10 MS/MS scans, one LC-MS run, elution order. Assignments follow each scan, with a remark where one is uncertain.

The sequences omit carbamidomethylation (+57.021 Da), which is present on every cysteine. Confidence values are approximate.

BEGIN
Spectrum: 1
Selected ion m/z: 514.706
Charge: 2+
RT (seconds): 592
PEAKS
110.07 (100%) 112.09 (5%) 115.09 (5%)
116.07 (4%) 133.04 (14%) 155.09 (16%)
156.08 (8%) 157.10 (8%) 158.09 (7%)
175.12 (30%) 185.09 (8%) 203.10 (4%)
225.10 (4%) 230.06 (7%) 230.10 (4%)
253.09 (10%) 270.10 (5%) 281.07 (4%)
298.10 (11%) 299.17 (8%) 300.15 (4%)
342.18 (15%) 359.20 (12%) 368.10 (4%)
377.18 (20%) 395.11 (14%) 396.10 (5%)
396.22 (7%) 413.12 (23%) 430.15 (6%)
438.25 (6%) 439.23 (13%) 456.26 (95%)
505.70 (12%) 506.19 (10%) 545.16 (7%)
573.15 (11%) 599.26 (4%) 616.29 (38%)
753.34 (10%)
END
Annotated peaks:
  175.12 y(1)
  359.20 y(3)
  456.26 y(4)
  616.29 y(5)
  753.34 y(6)
  377.18 y(6)^2
  413.12 b(3)
  573.15 b(4)
  158.09 y(1)-NH3
  342.18 y(3)-NH3
  438.25 y(4)-H2O
  439.23 y(4)-NH3
  599.26 y(5)-NH3
  395.11 b(3)-H2O
  133.04 a(1)
  545.16 a(4)
  505.70 precursor-H2O^2
  506.19 precursor-NH3^2
  157.10 int P[Oxidation]A-CO
  185.09 int P[Oxidation]A
  225.10 int DH-CO
  253.09 int DH
  270.10 int HC-CO
  298.10 int HC
  110.07 imm H
  112.09 imm R-NH3
Top candidate: CDHCPP[Oxidation]AR, 70%; else none of these, 30%
Measured neutral mass: 1027.397 Da

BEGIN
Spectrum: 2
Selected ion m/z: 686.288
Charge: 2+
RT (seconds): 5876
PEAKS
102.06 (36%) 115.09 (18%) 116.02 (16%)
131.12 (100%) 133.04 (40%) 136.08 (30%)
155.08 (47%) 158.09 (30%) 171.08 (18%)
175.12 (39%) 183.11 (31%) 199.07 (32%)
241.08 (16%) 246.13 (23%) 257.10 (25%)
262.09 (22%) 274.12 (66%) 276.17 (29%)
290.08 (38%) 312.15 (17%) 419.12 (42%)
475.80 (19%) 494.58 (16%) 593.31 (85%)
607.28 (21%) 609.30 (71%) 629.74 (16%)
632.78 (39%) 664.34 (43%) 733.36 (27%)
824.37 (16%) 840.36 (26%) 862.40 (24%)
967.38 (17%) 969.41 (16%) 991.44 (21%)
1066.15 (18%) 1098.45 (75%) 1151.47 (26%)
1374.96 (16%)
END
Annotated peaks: none made
Top candidate: no peptide assigned
Measured neutral mass: 1370.561 Da

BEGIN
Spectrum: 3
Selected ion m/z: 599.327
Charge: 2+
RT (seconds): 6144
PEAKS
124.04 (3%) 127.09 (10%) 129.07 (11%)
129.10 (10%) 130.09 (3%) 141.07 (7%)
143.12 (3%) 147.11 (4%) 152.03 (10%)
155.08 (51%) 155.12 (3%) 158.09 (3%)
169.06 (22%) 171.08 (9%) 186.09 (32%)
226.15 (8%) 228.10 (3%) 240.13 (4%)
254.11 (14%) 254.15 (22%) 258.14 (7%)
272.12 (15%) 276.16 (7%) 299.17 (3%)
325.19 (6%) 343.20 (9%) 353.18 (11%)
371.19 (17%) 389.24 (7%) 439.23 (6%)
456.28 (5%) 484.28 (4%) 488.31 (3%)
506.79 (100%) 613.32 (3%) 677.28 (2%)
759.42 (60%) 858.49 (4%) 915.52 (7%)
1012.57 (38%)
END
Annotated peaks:
  147.11 y(1)
  276.16 y(2)
  389.24 y(3)
  488.31 y(4)
  759.42 y(7)
  858.49 y(8)
  915.52 y(9)
  1012.57 y(10)
  506.79 y(10)^2
  186.09 b(2)
  439.23 b(5)
  129.10 y(1)-H2O
  130.09 y(1)-NH3
  258.14 y(2)-H2O
  169.06 b(2)-NH3
  158.09 a(2)
  127.09 int PG-CO
  155.08 int PG
  171.08 int P[Oxidation]G
  254.11 int P[Oxidation]GT-H2O
  254.15 int PGV
  272.12 int P[Oxidation]GT
  371.19 int VP[Oxidation]GT
  484.28 int P[Oxidation]GTVI
  613.32 int P[Oxidation]GTVIE
Top candidate: GQPGVP[Oxidation]GTVIEK, 70%; else none of these, 30%
Measured neutral mass: 1196.639 Da

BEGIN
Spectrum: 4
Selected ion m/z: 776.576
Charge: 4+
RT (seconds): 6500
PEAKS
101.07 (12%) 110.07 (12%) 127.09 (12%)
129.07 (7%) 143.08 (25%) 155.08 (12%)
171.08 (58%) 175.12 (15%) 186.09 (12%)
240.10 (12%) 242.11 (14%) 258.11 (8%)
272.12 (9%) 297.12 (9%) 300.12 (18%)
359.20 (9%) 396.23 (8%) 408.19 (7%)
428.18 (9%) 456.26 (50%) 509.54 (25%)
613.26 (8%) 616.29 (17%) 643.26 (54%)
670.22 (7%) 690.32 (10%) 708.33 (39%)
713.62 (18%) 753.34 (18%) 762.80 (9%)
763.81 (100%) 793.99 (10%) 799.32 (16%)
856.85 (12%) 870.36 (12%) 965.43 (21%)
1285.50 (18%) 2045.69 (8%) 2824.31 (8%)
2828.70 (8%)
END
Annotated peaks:
  175.12 y(1)
  359.20 y(3)
  456.26 y(4)
  616.29 y(5)
  753.34 y(6)
  1285.50 y(11)
  643.26 y(11)^2
  763.81 y(14)^2
  509.54 y(14)^3
  713.62 y(20)^3
  799.32 y(23)^3
  155.08 b(2)
  708.33 b(8)
  965.43 b(11)
  690.32 b(8)-H2O
  127.09 a(2)
  129.07 int GA
  143.08 int P[Oxidation]G-CO
  171.08 int P[Oxidation]G
  186.09 int GQ
  240.10 int EQ-H2O
  242.11 int QP[Oxidation]
  258.11 int EQ
  300.12 int P[Oxidation]GE
  428.18 int P[Oxidation]GEQ
  613.26 int P[Oxidation]GEQGQ
  670.22 int P[Oxidation]GSCDH
  101.07 imm Q
  110.07 imm H
Top candidate: GPP[Oxidation]GPTGQP[Oxidation]GSP[Oxidation]GEQGQP[Oxidation]GAP[Oxidation]GSCDHCPP[Oxidation]AR, 35%; else none of these, 65%
Measured neutral mass: 3102.275 Da

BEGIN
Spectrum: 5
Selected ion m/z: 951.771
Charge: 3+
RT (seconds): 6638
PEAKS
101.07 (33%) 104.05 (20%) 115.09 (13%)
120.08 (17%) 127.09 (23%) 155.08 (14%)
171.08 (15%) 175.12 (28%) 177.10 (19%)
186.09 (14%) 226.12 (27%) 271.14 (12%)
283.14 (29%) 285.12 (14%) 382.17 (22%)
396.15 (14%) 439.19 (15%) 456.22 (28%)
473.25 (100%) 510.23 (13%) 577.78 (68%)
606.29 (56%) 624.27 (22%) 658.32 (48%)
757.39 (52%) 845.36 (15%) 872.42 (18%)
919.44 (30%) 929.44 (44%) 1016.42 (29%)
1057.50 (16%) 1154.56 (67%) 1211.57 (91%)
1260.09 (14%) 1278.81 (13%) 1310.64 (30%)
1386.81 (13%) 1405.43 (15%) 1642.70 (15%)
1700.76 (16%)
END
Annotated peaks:
  175.12 y(1)
  473.25 y(4)
  658.32 y(6)
  757.39 y(7)
  872.42 y(8)
  929.44 y(9)
  1057.50 y(10)
  1154.56 y(11)
  577.78 y(11)^2
  1211.57 y(12)
  606.29 y(12)^2
  1310.64 y(13)
  919.44 y(19)^2
  845.36 b(9)
  1016.42 b(11)
  1642.70 b(18)
  456.22 y(4)-NH3
  177.10 a(2)
  127.09 int GP-CO
  155.08 int GP
  171.08 int P[Oxidation]G
  186.09 int NA
  226.12 int PQ
  283.14 int GPQ
  285.12 int P[Oxidation]GN
  382.17 int PP[Oxidation]GN
  510.23 int PP[Oxidation]GNAG
  101.07 imm Q
  104.05 imm M
  120.08 imm F
Top candidate: GFMGPP[Oxidation]GNAGNP[Oxidation]GTQGAVGPQGDVGQP[Oxidation]GQR, 35%; else none of these, 65%
Measured neutral mass: 2852.291 Da

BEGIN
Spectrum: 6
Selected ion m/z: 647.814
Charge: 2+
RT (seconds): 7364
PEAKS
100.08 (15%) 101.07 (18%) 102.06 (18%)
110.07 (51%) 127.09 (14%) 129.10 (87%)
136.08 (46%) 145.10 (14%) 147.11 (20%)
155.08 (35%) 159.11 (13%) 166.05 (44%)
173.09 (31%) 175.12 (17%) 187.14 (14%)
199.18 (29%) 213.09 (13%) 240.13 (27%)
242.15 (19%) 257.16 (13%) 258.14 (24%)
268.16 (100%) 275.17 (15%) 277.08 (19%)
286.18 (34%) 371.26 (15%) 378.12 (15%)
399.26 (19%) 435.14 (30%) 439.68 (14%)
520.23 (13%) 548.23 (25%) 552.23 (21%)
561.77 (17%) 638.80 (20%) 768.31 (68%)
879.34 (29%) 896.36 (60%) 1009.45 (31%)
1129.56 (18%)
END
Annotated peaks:
  166.05 y(1)
  552.23 y(4)
  768.31 y(6)
  896.36 y(7)
  1009.45 y(8)
  561.77 y(9)^2
  173.09 b(2)
  286.18 b(3)
  399.26 b(4)
  1129.56 b(10)
  277.08 y(2)-H2O
  879.34 y(7)-NH3
  439.68 y(7)-H2O^2
  155.08 b(2)-H2O
  268.16 b(3)-H2O
  145.10 a(2)
  371.26 a(4)
  638.80 precursor-H2O^2
  240.13 int EK-H2O
  242.15 int LQ
  258.14 int EK
  101.07 imm Q
  102.06 imm E
Top candidate: ATLLQSEKEEM[Oxidation], 99%
Measured neutral mass: 1293.613 Da
Peptide ends: one end was not made by the enzyme
Residues whose order the peaks leave open: A1-T2, S6-E7, K8-E10

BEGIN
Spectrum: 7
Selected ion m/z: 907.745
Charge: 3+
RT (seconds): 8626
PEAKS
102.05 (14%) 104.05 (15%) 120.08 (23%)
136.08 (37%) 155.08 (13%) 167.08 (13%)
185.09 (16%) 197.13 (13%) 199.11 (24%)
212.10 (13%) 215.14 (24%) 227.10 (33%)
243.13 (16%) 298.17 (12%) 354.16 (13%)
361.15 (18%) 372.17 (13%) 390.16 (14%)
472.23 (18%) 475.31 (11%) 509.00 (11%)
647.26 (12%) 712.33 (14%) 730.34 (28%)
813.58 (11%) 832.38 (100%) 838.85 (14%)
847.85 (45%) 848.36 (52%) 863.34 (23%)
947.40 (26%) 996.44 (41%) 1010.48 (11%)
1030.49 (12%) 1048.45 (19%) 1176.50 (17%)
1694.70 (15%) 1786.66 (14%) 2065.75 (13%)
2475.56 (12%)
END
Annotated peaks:
  361.15 y(3)
  832.38 y(7)
  947.40 y(8)
  1048.45 y(9)
  1176.50 y(10)
  1694.70 y(14)
  847.85 y(14)^2
  996.44 y(17)^2
  243.13 b(2)
  372.17 b(3)
  730.34 b(6)
  838.85 y(14)-H2O^2
  354.16 b(3)-H2O
  712.33 b(6)-H2O
  1010.48 b(9)-NH3
  102.05 a(1)
  215.14 a(2)
  167.08 int PS-H2O
  185.09 int PS
  199.11 int PE-CO
  212.10 int PN
  227.10 int PE
  298.17 int LPS
  390.16 int PEY
  472.23 int PSMR
  647.26 int PEYEQ
  104.05 imm M
  136.08 imm Y
  848.36 y(14)^2 isotope
Top candidate: ELEMNLPSIPEYEQTDPSMRPNM, 90%
Measured neutral mass: 2720.213 Da
Peptide ends: one end was not made by the enzyme
Residues whose order the peaks leave open: E1-L2, M4-L6, P7-I9, P10-E13, P17-R20, P21-M23

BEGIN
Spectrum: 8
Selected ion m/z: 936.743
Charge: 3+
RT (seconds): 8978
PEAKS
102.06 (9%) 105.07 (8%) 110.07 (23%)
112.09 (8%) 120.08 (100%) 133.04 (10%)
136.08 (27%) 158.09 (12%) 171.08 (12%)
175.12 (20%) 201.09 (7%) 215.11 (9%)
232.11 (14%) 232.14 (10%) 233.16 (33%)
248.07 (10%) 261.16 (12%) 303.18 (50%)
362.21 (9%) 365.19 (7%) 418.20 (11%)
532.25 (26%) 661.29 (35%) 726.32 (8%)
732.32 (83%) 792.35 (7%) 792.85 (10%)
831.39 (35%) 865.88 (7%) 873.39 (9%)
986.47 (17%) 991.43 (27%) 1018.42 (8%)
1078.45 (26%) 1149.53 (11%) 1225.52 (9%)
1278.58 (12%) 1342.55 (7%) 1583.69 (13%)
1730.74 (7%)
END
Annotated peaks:
  175.12 y(1)
  232.14 y(2)
  303.18 y(3)
  418.20 y(4)
  532.25 y(5)
  661.29 y(6)
  732.32 y(7)
  831.39 y(8)
  991.43 y(9)
  1078.45 y(10)
  1225.52 y(11)
  261.16 b(2)
  362.21 b(3)
  873.39 b(8)
  986.47 b(9)
  1149.53 b(10)
  1278.58 b(11)
  158.09 y(1)-NH3
  215.11 y(2)-NH3
  233.16 a(2)
  201.09 int AE
  248.07 int SC
  365.19 int HGGL
  102.06 imm E
  110.07 imm H
  112.09 imm R-NH3
  120.08 imm F
  133.04 imm C(cam)
  136.08 imm Y
Top candidate: FITMEHGGLYESTN[Deamidated]FSCVAENDAGR via the M+2 peak, 90%
Protein: Uncharacterized protein (Bma-dig-1, A0A4E9F4E4)
Organism: Brugia malayi
Measured neutral mass: 2807.207 Da (M+2 peak)
Residues whose order the peaks leave open: F1-I2, M4-G8, S12-N14

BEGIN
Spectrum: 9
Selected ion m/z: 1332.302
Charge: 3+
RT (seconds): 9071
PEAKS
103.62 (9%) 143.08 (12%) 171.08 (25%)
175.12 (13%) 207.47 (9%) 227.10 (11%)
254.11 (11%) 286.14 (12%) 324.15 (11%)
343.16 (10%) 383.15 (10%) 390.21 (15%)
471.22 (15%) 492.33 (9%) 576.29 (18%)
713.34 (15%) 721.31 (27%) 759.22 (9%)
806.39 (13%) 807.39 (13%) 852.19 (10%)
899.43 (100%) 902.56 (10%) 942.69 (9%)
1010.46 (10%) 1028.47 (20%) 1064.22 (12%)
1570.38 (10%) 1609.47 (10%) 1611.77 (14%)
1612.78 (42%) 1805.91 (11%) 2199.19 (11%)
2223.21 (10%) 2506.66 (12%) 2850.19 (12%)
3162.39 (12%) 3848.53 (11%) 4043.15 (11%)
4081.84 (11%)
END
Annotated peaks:
  175.12 y(1)
  390.21 y(3)
  576.29 y(4)
  899.43 y(7)
  1028.47 y(8)
  1611.77 y(14)
  806.39 y(14)^2
  721.31 b(8)
  1010.46 y(8)-H2O
  286.14 int DGI
  324.15 int EPP
  343.16 int GIDG
  383.15 int P[Oxidation]GPD
  471.22 int P[Oxidation]GTQA
Top candidate: GPP[Oxidation]GPP[Oxidation]GEP[Oxidation]GPDGVDGIDGVIGDIGLP[Oxidation]GTQAIEPPEWSQR, 20%; else GP[Oxidation]P[Oxidation]GPPGEP[Oxidation]GPDGVDGIDGVIGDIGLP[Oxidation]GTQAIEPPEWSQR, 10%; else GP[Oxidation]PGPP[Oxidation]GEP[Oxidation]GPDGVDGIDGVIGDIGLP[Oxidation]GTQAIEPPEWSQR, 10%; else none of these, 60%
Too few site-determining ions to place the modification firmly.
Measured neutral mass: 3993.884 Da

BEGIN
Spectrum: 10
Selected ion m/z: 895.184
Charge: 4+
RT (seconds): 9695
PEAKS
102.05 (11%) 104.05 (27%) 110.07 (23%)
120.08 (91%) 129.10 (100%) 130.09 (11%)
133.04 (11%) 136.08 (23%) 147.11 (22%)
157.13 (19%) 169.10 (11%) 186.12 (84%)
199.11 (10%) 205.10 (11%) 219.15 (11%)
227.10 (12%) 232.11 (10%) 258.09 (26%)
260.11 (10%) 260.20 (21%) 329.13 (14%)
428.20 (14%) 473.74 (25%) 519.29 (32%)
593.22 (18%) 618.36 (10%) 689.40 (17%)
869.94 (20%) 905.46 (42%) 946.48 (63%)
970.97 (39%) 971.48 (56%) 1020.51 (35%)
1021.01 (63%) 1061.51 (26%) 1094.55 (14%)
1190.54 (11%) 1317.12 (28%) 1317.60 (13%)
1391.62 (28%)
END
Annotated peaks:
  147.11 y(1)
  260.20 y(2)
  519.29 y(4)
  618.36 y(5)
  689.40 y(6)
  946.48 y(8)
  473.74 y(8)^2
  1061.51 y(9)
  1190.54 y(10)
  1391.62 y(13)
  869.94 b(17)^2
  905.46 b(18)^2
  970.97 b(19)^2
  1020.51 b(20)^2
  129.10 y(1)-H2O
  130.09 y(1)-NH3
  157.13 a(2)
  186.12 int GK
  199.11 int PE-CO
  205.10 int FG
  227.10 int PE
  232.11 int VC-CO
  258.09 int PC
  260.11 int VC
  329.13 int PCA
  428.20 int PCAV
  102.05 imm E
  104.05 imm M
  110.07 imm H
  120.08 imm F
  133.04 imm C(cam)
  136.08 imm Y
  971.48 b(19)^2 isotope
  1021.01 b(20)^2 isotope
Top candidate: ALGKPESYVSIHVN[Deamidated]GGQAMVFGGSEDPCAVCVLK, 75%; else none of these, 25%
Measured neutral mass: 3576.707 Da

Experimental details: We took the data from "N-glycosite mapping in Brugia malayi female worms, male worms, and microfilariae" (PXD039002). The specimen is from Brugia malayi. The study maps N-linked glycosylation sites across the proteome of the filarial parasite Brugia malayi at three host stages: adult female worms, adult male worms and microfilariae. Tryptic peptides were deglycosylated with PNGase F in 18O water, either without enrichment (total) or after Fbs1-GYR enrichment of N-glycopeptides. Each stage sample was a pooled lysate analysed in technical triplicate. Worm lysis in SDS/DTT, FASP trypsin digestion, optional Fbs1-GYR N-glycopeptide enrichment, PNGase F deglycosylation in 18O water; nanoLC C18 (Aurora 25 cm) 180 min gradient, Q Exactive, top-10 stepped-energy HCD, technical triplicates. Recorded for this sample: material: whole worms; time: adult male; treatment: PNGase F deglycosylation in 18O water; extract: total tryptic peptides (no enrichment). The proteins had been digested by trypsin. The instrument in this experiment was Q Exactive.